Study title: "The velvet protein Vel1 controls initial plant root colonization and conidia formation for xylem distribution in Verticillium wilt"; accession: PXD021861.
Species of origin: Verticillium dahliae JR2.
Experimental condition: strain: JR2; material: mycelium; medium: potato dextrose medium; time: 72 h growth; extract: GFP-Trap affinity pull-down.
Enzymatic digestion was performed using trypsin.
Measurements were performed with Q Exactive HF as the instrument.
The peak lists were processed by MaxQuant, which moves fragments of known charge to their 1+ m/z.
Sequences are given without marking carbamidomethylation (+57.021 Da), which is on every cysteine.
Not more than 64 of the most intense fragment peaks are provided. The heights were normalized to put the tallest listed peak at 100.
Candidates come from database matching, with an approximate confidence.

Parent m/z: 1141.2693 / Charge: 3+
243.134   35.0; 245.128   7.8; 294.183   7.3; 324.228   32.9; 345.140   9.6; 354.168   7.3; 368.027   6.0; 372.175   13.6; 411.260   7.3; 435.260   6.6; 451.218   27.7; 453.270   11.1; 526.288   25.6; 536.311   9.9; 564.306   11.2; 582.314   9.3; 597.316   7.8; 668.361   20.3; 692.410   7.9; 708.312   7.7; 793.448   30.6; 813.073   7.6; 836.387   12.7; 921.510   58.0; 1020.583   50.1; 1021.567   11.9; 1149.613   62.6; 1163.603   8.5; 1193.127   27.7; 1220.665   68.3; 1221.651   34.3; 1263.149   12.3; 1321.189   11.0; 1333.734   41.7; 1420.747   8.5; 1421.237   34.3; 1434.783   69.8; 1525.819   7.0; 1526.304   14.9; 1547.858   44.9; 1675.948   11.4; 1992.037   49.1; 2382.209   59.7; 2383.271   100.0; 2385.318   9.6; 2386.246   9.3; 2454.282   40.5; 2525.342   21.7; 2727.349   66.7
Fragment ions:
y6+	692.410
y7+ +T	793.448
y8+ +Q	921.510
y9+ +V	1020.583
y10+ +E	1149.613
y11+ +A	1220.665
y12+ +L	1333.734
y13+ +T	1434.783
y14+ +I	1547.858
y15+ +K	1675.948
y19+	1992.037
y22+ +PFF	2383.271
y23+ +A	2454.282
y24+ +A	2525.342
y24++	1263.149
y26+ +SD	2727.349
y27++ +L	1420.747
y29++ +PL	1525.819
b2+ +EI	243.134
b3+ +E	372.175
b5+ +PL	582.314
b3-H2O+	354.168
b4-H2O+	451.218
b5-H2O+	564.306
int PF	245.128
int PLL	324.228
int SDAA	345.140
int PLLS	411.260
int IEPL	453.270
int PLLSD	526.288
Likeliest peptide: EIEPLLSDAAPFFGGSDKITLAEVQTGSFILR
ID confidence: 99%
Modifications: none | Chemical formula: C156H245N37O49 | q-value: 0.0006 | Observed mass: 3420.786 Da | Order not fixed by the main ion series: E1-I2, P4-L5, S7-D8, P11-F13, G14-D17, G27-R32